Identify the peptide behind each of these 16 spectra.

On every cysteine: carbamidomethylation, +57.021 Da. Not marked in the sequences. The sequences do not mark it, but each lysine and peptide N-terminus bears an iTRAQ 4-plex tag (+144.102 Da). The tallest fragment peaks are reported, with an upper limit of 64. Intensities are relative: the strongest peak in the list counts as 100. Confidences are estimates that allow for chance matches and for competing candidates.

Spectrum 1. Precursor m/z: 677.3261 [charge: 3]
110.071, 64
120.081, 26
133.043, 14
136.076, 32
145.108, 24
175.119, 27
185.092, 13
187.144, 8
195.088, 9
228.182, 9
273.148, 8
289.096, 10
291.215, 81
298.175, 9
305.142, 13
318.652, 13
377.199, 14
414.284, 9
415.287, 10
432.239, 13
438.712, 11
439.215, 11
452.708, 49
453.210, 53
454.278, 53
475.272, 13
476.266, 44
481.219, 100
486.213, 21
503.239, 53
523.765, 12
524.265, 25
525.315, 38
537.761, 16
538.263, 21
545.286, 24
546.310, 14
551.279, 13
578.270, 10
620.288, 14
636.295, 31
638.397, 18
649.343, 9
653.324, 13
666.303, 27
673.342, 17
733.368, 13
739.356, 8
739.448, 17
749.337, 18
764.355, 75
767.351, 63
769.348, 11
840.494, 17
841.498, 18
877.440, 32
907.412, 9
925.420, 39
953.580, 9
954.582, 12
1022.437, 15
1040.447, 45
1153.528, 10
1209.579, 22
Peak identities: y1 (175.119) | y4 (503.239) | y5 (666.303) | y6 (767.351) | y8 (925.420) | y9 (1040.447) | y10 (1153.528) | b2 (377.199) | b3 (476.266) | b4 (636.295) | b5 (764.355) | b6 (877.440) | y4-NH3 (486.213) | y6-H2O (749.337) | y8-H2O (907.412) | y9-H2O (1022.437) | y13-NH3++ (769.348) | C(cam) immonium (133.043) | Y immonium (136.076) | whole tag (145.108)
Sequence: MTVCQLIDGTTYPACR
Chance of being right: 99%
Chemical formula: C82[13C]3H140N23[15N]O27S3 | Calculated mass: 2028.9553 Da | Share of listed intensity explained: 39% | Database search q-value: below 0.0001 | Organism: Mus musculus

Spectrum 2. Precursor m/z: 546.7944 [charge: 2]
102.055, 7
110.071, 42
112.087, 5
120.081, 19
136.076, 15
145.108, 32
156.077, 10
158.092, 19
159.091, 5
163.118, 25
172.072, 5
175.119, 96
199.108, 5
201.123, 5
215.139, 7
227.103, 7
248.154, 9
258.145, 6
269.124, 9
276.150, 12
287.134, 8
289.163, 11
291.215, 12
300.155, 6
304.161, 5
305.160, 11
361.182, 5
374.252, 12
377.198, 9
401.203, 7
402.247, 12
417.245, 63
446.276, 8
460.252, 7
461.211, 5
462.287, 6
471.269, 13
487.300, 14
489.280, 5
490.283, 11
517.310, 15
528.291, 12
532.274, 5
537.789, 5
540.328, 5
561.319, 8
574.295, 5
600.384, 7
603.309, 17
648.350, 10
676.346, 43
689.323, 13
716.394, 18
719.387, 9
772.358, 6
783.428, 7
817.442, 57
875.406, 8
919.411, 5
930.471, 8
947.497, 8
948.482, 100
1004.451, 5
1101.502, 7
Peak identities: y1 (175.119) | y2 (304.161) | y3 (417.245) | y4 (532.274) | y5 (603.309) | y6 (716.394) | y7 (817.442) | b1 (276.150) | b2 (377.198) | b3 (490.283) | b4 (561.319) | b5 (676.346) | y1-NH3 (158.092) | y2-NH3 (287.134) | a1 (248.154) | a3 (462.287) | a5 (648.350) | prec-H2O++ (537.789) | internal TL (215.139) | internal LAD (300.155) | internal TLAD (401.203) | E immonium (102.055) | R-NH3 immonium (112.087) | whole tag (145.108)
Sequence: MTLADIER
Chance of being right: 99%
Chemical formula: C43[13C]3H81N12[15N]O15S | Calculated mass: 1091.5767 Da | Share of listed intensity explained: 49% | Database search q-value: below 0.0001 | Organism: Mus musculus

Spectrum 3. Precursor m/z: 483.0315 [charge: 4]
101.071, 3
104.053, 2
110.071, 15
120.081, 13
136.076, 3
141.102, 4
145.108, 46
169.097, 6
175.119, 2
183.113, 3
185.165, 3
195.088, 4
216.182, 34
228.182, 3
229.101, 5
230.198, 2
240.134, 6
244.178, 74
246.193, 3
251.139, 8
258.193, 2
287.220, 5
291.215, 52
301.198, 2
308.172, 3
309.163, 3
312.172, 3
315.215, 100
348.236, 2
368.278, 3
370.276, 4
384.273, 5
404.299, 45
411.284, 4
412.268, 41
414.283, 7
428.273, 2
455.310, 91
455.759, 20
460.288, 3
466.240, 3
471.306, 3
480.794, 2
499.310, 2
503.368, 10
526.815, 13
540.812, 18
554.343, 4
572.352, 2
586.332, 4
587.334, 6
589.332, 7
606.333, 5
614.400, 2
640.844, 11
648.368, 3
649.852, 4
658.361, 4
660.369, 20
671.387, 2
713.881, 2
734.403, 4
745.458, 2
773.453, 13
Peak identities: y1 (291.215) | y2 (404.299) | y3 (503.368) | b3 (460.288) | b4 (589.332) | b5 (660.369) | b6 (773.453) | b7++ (455.759) | b9++ (540.812) | b10++ (606.333) | b11++ (649.852) | b12++ (713.881) | y4-NH3 (614.400) | b11-H2O++ (640.844) | a6 (745.458) | internal IHG (308.172) | Q immonium (101.071) | M immonium (104.053) | H immonium (110.071) | whole tag (145.108)
Sequence: TTIEAIHGLMSQVIK
Chance of being right: 99%
Chemical formula: C80[13C]6H149N21[15N]2O24S | Calculated mass: 1928.1009 Da | Share of listed intensity explained: 36% | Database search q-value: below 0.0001 | Organism: Mus musculus

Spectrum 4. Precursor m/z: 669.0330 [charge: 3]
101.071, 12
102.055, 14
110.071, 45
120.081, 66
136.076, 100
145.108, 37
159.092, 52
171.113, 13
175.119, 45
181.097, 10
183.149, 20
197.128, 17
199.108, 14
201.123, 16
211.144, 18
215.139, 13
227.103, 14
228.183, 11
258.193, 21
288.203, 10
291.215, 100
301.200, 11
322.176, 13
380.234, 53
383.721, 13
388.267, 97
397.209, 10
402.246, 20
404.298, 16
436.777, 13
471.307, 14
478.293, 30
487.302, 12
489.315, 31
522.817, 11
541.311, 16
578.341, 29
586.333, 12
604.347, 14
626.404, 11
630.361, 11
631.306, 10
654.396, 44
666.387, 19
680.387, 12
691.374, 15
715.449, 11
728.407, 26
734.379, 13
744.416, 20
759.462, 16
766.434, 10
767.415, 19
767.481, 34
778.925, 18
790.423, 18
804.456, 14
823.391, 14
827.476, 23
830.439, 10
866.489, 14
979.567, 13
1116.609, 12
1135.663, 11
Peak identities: y1 (291.215) | y2 (388.267) | y3 (489.315) | y4 (604.347) | y5 (790.423) | b1 (258.193) | b4 (541.311) | b5 (654.396) | b6 (767.481) | b9 (1116.609) | y3-H2O (471.307) | y4-H2O (586.333) | a5 (626.404) | internal PEGL (397.209) | E immonium (102.055) | Y immonium (136.076) | W immonium (159.092) | whole tag (145.108)
Sequence: LPEGLLYEGVWDTPK
Chance of being right: 99%
Chemical formula: C89[13C]6H145N19[15N]2O26 | Calculated mass: 2004.0812 Da | Share of listed intensity explained: 43% | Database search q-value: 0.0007 | Organism: Mus musculus

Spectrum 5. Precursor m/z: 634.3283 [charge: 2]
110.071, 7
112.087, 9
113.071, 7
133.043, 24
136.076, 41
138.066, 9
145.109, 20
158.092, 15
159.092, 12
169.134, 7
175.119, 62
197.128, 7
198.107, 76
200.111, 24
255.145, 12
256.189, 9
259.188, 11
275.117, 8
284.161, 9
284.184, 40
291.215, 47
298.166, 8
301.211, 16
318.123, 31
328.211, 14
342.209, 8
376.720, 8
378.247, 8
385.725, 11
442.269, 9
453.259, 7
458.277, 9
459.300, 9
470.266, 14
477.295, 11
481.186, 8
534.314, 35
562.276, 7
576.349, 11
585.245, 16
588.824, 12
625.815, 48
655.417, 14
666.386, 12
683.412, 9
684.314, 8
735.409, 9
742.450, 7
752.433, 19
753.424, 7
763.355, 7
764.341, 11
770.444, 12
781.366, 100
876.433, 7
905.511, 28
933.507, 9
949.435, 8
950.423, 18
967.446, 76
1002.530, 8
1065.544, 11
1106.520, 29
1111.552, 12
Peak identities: y1 (175.119) | y4 (585.245) | y5 (684.314) | y6 (781.366) | y7 (967.446) | b1 (301.211) | b4 (683.412) | b4++ (342.209) | b5 (770.444) | b5++ (385.725) | b6 (933.507) | y1-NH3 (158.092) | y2-NH3 (318.123) | y3-NH3 (481.186) | y6-H2O (763.355) | y6-NH3 (764.341) | y7-H2O (949.435) | y7-NH3 (950.423) | b2-NH3 (470.266) | b4-NH3 (666.386) | b5-H2O (752.433) | b5-NH3 (753.424) | b5-H2O++ (376.720) | a2 (459.300) | a4 (655.417) | a5 (742.450) | a6 (905.511) | prec-NH3++ (625.815) | internal PV-CO (169.134) | internal PV (197.128) | internal PVS (284.161) | R-NH3 immonium (112.087) | C(cam) immonium (133.043) | Y immonium (136.076) | W immonium (159.092) | whole tag (145.109)
Sequence: RWPVSYCR
Chance of being right: 99%
Chemical formula: C54[13C]3H86N17[15N]O13S | Calculated mass: 1266.6413 Da | Share of listed intensity explained: 61% | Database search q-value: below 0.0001 | Organism: Mus musculus

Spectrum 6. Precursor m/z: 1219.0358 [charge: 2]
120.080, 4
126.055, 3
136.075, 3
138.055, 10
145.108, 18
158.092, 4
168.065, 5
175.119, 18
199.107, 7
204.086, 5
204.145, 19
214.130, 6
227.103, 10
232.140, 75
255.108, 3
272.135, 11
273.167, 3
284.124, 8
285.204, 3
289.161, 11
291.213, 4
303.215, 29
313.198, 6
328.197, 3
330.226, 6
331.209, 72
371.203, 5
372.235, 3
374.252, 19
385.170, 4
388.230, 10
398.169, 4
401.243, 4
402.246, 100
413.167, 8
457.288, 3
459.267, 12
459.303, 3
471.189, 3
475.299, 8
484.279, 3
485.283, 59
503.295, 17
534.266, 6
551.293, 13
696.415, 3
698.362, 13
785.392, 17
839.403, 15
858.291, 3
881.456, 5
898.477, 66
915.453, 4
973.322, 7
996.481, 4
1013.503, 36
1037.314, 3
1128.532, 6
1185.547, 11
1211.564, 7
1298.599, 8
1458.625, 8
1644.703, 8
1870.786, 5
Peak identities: y1 (175.119) | y2 (289.161) | y3 (388.230) | y4 (551.293) | y5 (698.362) | y6 (785.392) | y7 (898.477) | y8 (1013.503) | y9 (1128.532) | b1 (232.140) | b2 (331.209) | b3 (402.246) | b4 (503.295) | b8 (915.453) | y1-NH3 (158.092) | y2-NH3 (272.135) | y3-NH3 (371.203) | y4-NH3 (534.266) | y7-NH3 (881.456) | y8-NH3 (996.481) | y10-CH4SO (1211.564) | y11-CH4SO (1298.599) | y12-CH4SO (1458.625) | y14-CH4SO (1644.703) | y16-CH4SO (1870.786) | b2-H2O (313.198) | b4-H2O (485.283) | a1 (204.145) | a2 (303.215) | a3 (374.252) | a4 (475.299) | internal TP (199.107) | internal PE (227.103) | internal PEG (284.124) | internal TPEG (385.170) | internal SFY (398.169) | internal PEGE (413.167) | F immonium (120.080) | Y immonium (136.075) | whole tag (145.108)
Sequence: SVATPEGECSM[Oxidation]DDLSFYVNR
Chance of being right: 99%
Chemical formula: C99[13C]3H157N26[15N]O38S2 | Calculated mass: 2436.0695 Da | Share of listed intensity explained: 86% | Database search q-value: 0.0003 | Organism: Mus musculus

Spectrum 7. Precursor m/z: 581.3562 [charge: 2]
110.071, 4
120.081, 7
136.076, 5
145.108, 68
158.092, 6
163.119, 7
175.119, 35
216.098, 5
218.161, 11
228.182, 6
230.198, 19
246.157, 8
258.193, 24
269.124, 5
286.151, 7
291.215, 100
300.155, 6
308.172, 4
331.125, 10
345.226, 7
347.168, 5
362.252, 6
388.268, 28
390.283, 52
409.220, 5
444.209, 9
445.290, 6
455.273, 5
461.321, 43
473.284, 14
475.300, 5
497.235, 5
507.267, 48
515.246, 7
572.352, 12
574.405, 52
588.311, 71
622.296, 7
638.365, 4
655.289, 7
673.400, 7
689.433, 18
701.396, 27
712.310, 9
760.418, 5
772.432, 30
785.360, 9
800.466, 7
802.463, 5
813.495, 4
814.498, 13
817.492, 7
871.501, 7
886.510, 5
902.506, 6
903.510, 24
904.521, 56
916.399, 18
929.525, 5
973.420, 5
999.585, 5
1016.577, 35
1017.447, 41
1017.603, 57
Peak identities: y1 (291.215) | y2 (390.283) | y3 (461.321) | y4 (574.405) | y5 (689.433) | y6 (817.492) | y7 (904.521) | b1 (258.193) | b2 (345.226) | b3 (473.284) | b4 (588.311) | b5 (701.396) | b6 (772.432) | b7 (871.501) | y6-NH3 (800.466) | y7-H2O (886.510) | b3-H2O (455.273) | a1 (230.198) | a3 (445.290) | a5 (673.400) | prec-H2O++ (572.352) | internal SQ (216.098) | internal DLA (300.155) | internal SQD (331.125) | internal SQDL (444.209) | whole tag (145.108)
Sequence: LSQDLAVK
Chance of being right: 99%
Chemical formula: C46[13C]6H92N12[15N]2O15 | Calculated mass: 1160.7009 Da | Share of listed intensity explained: 58% | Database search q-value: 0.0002 | Organism: Mus musculus

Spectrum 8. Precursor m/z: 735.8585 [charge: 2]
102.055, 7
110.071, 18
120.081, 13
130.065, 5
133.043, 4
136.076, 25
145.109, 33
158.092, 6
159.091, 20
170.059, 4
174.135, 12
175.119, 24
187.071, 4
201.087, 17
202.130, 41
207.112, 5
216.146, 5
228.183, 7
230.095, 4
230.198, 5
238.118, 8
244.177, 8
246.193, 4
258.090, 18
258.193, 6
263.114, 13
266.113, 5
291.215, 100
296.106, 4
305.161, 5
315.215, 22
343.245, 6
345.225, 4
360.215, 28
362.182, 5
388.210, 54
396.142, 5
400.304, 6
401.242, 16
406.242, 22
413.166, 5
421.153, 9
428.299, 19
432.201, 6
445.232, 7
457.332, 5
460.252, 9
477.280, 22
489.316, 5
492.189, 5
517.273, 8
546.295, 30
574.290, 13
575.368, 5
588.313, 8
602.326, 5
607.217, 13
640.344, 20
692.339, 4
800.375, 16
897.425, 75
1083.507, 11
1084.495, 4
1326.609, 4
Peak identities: y1 (291.215) | y2 (406.242) | y3 (477.280) | y4 (640.344) | y5 (800.375) | y6 (897.425) | y7 (1083.507) | b1 (202.130) | b2 (388.210) | b3 (574.290) | y3-NH3 (460.252) | a1 (174.135) | a2 (360.215) | a3 (546.295) | internal AD (187.071) | internal PC-CO (230.095) | internal PC (258.090) | internal PCY (421.153) | internal PCYA (492.189) | internal PCYAD (607.217) | C(cam) immonium (133.043) | Y immonium (136.076) | W immonium (159.091) | whole tag (145.109)
Sequence: GWWPCYADK
Chance of being right: 99%
Chemical formula: C64[13C]6H95N15[15N]2O16S | Calculated mass: 1469.7005 Da | Share of listed intensity explained: 65% | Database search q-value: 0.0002 | Organism: Mus musculus

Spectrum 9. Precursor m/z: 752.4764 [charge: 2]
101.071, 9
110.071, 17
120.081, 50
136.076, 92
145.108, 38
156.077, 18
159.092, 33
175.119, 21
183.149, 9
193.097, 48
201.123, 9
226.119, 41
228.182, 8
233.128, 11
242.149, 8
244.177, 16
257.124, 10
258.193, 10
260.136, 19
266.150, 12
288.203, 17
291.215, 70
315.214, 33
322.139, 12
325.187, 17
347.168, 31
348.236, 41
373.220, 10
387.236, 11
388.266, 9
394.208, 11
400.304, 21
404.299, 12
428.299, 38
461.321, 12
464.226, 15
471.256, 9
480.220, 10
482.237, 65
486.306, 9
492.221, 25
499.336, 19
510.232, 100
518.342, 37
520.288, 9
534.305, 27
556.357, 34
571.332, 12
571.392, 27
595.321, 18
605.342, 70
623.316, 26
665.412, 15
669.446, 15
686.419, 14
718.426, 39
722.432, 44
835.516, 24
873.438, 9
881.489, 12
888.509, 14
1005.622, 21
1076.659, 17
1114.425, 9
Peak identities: y1 (291.215) | y2 (348.236) | y3 (461.321) | y4 (518.342) | y5 (665.412) | y6 (722.432) | y7 (835.516) | y9 (1005.622) | y10 (1076.659) | b1 (244.177) | b2 (315.214) | b3 (428.299) | b4 (499.336) | b5 (556.357) | b6 (669.446) | a3 (400.304) | internal LAG (242.149) | F immonium (120.081) | whole tag (145.108)
Sequence: VALAGLLGFGLGK
Chance of being right: 99%
Chemical formula: C66[13C]6H122N16[15N]2O16 | Calculated mass: 1502.9428 Da | Share of listed intensity explained: 35% | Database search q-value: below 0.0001 | Organism: Mus musculus

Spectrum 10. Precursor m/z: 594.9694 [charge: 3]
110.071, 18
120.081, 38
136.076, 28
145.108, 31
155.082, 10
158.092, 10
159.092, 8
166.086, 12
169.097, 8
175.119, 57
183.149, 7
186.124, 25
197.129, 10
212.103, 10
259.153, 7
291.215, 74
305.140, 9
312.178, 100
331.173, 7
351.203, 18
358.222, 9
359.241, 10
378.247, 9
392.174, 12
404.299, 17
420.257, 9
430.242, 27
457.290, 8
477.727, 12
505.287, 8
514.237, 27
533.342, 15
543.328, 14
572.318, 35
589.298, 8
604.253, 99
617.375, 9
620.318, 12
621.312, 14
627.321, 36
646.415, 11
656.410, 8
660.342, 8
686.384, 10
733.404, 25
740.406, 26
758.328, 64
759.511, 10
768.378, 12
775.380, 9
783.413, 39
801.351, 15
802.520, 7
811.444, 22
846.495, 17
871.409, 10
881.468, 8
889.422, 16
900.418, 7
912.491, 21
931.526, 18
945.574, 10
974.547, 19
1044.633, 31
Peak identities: y1 (175.119) | y2 (312.178) | y4 (514.237) | y5 (627.321) | y6 (740.406) | y7 (811.444) | y8 (912.491) | b1 (305.140) | b2 (392.174) | b4 (604.253) | b6 (758.328) | b7 (871.409) | y1-NH3 (158.092) | prec-NH3+++ (589.298) | H immonium (110.071) | whole tag (145.108)
Sequence: CSPDPGLTALLSDHR
Chance of being right: 99%
Chemical formula: C72[13C]3H123N22[15N]O25S | Calculated mass: 1781.8852 Da | Share of listed intensity explained: 42% | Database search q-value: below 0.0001 | Organism: Mus musculus

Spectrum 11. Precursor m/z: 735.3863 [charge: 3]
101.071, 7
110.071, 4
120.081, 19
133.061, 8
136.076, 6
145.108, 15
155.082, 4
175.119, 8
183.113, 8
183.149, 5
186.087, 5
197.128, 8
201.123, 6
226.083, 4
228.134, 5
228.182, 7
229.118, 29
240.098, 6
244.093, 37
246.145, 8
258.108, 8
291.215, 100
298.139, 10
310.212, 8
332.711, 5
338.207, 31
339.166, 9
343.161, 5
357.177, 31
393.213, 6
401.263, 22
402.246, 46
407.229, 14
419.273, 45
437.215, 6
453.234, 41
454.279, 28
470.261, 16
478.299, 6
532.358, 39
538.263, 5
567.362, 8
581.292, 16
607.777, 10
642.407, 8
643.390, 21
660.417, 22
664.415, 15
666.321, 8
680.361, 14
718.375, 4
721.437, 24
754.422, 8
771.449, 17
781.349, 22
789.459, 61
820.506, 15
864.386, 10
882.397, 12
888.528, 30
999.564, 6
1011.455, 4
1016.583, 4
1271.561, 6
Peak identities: y1 (291.215) | y2 (454.279) | y3 (567.362) | y4 (664.415) | y4++ (332.711) | y5 (721.437) | y6 (820.506) | b2 (437.215) | b3 (538.263) | b4 (666.321) | b5 (781.349) | b6 (882.397) | b10 (1271.561) | y6-NH3++ (402.246) | b6-H2O (864.386) | b7-H2O (1011.455) | Q immonium (101.071) | F immonium (120.081) | Y immonium (136.076) | whole tag (145.108)
Sequence: YETQDTFNAGIVGPLYK
Chance of being right: 99%
Chemical formula: C96[13C]6H154N22[15N]2O30 | Calculated mass: 2203.1405 Da | Share of listed intensity explained: 35% | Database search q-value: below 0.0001 | Organism: Mus musculus

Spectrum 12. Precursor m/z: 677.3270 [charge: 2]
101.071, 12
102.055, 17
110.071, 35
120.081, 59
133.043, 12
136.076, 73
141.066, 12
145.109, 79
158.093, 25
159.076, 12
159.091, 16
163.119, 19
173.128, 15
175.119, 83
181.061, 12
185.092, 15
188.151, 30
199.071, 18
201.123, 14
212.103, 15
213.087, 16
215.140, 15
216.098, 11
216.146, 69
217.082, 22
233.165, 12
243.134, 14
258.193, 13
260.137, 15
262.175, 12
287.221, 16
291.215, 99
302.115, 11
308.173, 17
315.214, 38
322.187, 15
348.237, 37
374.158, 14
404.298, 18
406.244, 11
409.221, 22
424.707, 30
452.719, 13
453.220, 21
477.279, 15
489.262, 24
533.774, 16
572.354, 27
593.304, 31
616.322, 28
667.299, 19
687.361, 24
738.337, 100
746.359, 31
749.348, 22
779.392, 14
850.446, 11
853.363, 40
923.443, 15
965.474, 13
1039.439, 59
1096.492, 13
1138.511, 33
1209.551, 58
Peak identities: y1 (175.119) | y5 (667.299) | y6 (738.337) | y7 (853.363) | y8 (1039.439) | y9 (1138.511) | b1 (216.146) | b2 (315.214) | b4 (616.322) | b5 (687.361) | y1-NH3 (158.093) | a1 (188.151) | a2 (287.221) | F immonium (120.081) | C(cam) immonium (133.043) | W immonium (159.091) | whole tag (145.109)
Sequence: AVWDAFCANR
Chance of being right: 99%
Chemical formula: C57[13C]3H88N17[15N]O16S | Calculated mass: 1352.6417 Da | Share of listed intensity explained: 42% | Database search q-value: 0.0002 | Organism: Mus musculus

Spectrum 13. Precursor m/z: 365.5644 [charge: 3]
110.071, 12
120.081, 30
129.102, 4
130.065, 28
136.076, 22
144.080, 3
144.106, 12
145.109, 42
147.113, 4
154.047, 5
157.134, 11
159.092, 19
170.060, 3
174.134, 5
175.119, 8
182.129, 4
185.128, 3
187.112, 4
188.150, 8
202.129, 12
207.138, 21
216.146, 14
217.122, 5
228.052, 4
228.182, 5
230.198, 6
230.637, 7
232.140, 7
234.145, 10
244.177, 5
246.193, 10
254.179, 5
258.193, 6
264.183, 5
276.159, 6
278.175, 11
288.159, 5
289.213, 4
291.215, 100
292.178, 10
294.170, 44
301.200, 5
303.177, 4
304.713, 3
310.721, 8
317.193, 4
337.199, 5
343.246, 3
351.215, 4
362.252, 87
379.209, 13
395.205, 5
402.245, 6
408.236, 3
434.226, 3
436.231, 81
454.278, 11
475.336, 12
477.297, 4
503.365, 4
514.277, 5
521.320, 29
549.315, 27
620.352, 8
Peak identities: y1 (291.215) | y2 (362.252) | y3 (475.336) | b1 (216.146) | b2 (379.209) | b3 (436.231) | b4 (549.315) | b5 (620.352) | a1 (188.150) | a2 (351.215) | a3 (408.236) | a4 (521.320) | internal LA-CO (157.134) | internal LA (185.128) | Y immonium (136.076) | whole tag (145.109)
Sequence: AYGLALAK
Chance of being right: 99%
Chemical formula: C46[13C]6H87N11[15N]2O12 | Calculated mass: 1093.6739 Da | Share of listed intensity explained: 54% | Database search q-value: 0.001

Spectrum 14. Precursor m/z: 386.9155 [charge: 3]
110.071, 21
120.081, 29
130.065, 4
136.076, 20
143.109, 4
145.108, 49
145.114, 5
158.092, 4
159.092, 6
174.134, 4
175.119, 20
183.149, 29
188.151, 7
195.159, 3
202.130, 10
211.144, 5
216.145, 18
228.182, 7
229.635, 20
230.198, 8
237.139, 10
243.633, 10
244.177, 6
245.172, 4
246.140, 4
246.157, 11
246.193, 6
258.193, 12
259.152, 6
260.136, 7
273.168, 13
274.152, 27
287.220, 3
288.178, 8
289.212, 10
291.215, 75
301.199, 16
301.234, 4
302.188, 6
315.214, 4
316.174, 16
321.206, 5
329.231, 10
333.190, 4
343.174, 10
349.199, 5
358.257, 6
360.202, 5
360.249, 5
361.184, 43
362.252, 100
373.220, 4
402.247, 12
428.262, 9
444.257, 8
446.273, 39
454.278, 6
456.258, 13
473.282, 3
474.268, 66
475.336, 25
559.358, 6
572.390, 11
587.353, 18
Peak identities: y1 (291.215) | y2 (362.252) | y3 (475.336) | y4 (572.390) | b1 (274.152) | b2 (361.184) | b3 (474.268) | b4 (587.353) | b2-H2O (343.174) | b3-H2O (456.258) | a1 (246.157) | a2 (333.190) | a3 (446.273) | a4 (559.358) | internal LP-CO (183.149) | internal LP (211.144) | whole tag (145.108)
Sequence: ESLLPIAK
Chance of being right: 99%
Chemical formula: C48[13C]6H95N11[15N]2O14 | Calculated mass: 1157.7263 Da | Share of listed intensity explained: 56% | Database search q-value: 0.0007 | Organism: Mus musculus

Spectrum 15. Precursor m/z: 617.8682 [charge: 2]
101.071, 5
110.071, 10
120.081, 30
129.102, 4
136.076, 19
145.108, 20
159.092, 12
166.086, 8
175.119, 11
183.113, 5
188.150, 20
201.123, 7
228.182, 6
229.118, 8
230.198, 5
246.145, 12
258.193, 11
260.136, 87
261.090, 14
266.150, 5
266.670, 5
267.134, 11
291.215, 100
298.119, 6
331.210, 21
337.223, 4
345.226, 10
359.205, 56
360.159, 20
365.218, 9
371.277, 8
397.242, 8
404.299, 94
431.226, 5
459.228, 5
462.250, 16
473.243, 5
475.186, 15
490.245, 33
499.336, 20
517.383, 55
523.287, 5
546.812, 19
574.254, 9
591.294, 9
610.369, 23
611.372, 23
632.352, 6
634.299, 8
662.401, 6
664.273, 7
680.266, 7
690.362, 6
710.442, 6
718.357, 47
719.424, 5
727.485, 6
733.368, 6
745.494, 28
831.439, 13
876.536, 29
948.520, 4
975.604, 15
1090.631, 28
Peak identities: y1 (291.215) | y2 (404.299) | y3 (517.383) | y5 (745.494) | y6 (876.536) | y7 (975.604) | b1 (260.136) | b2 (359.205) | b3 (490.245) | b5 (718.357) | b6 (831.439) | y5-H2O (727.485) | a2 (331.210) | a3 (462.250) | a5 (690.362) | internal EV-CO (201.123) | internal EV (229.118) | internal ME (261.090) | internal VME (360.159) | internal VMEV (459.228) | internal MEVI (473.243) | whole tag (145.108)
Sequence: DVMEVILK
Chance of being right: 99%
Chemical formula: C50[13C]6H99N11[15N]2O15S | Calculated mass: 1233.7246 Da | Share of listed intensity explained: 61% | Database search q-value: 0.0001 | Organism: Mus musculus

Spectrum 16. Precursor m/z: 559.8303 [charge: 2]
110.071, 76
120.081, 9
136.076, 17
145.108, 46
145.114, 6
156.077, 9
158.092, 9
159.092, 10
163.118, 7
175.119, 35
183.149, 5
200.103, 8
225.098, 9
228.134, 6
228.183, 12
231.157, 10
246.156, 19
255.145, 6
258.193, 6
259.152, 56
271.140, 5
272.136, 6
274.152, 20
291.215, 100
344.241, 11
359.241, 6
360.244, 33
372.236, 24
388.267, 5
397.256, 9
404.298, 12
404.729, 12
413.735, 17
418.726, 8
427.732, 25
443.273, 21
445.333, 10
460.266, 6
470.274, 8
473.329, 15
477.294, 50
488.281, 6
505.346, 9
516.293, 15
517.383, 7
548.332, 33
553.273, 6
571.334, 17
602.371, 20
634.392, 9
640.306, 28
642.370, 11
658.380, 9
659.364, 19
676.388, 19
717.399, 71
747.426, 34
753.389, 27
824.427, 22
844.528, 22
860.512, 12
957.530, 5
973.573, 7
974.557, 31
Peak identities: y1 (291.215) | y2 (477.294) | y3 (548.332) | y4 (676.388) | y5 (747.426) | y6 (860.512) | b1 (259.152) | b2 (372.236) | b3 (443.273) | b4 (571.334) | b5 (642.370) | y2-NH3 (460.266) | y4-H2O (658.380) | y4-NH3 (659.364) | a1 (231.157) | a2 (344.241) | internal AQA (271.140) | W immonium (159.092) | whole tag (145.108)
Sequence: NIAQAWK
Chance of being right: 99%
Chemical formula: C46[13C]6H83N13[15N]2O12 | Calculated mass: 1117.6488 Da | Share of listed intensity explained: 41% | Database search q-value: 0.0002 | Organism: Mus musculus

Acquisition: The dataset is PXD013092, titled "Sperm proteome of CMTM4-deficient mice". Source organism: Mus musculus. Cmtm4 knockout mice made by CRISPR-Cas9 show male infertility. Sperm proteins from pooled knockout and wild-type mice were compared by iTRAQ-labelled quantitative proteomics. Conditions of this sample: material: sperm; itraq mix: Cmtm4 knockout and wild type. Digestion protease: trypsin. Spectra were acquired on Q Exactive.